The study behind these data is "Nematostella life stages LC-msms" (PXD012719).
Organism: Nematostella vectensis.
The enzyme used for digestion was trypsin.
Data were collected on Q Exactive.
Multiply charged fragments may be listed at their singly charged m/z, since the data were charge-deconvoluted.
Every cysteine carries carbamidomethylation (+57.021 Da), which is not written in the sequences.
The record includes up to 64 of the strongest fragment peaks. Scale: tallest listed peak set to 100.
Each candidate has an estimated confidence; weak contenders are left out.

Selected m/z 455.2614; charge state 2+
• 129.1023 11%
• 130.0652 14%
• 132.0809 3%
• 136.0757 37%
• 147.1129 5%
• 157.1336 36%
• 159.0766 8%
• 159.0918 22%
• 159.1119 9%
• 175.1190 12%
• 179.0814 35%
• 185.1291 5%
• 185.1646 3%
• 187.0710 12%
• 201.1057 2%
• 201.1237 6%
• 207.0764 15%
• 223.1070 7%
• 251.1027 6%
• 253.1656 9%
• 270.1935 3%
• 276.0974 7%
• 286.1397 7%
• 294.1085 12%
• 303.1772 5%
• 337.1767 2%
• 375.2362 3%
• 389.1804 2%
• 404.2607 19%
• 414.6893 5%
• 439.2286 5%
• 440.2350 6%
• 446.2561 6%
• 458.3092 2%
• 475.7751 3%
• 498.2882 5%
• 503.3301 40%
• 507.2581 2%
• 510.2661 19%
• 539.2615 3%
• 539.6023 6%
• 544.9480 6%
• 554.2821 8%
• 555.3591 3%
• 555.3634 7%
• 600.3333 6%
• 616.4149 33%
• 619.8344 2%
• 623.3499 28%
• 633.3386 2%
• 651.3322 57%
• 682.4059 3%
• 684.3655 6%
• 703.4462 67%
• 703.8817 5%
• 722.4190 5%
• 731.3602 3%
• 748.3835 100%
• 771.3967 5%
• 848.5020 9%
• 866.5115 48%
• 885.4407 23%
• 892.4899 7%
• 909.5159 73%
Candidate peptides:
  (carb)-YSLVTRK (confidence 0.85)
  another sequence or form (confidence 0.15)
Mods: carbamylation on the N-terminus
Chemical formula: C40H68N12O12
Explained intensity: 39%
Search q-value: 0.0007
Observed mass: 908.508 Da
Marked peaks: y1-18 129.1023, Y immonium 136.0757, y1 147.1129, a1 179.0814, b1 207.0764, b2-18 276.0974, b2 294.1085, b3-18 389.1804, y3 404.2607, p-18^2+ 446.2561, y4 503.3301, y5 616.4149, y6 703.4462, p 909.5159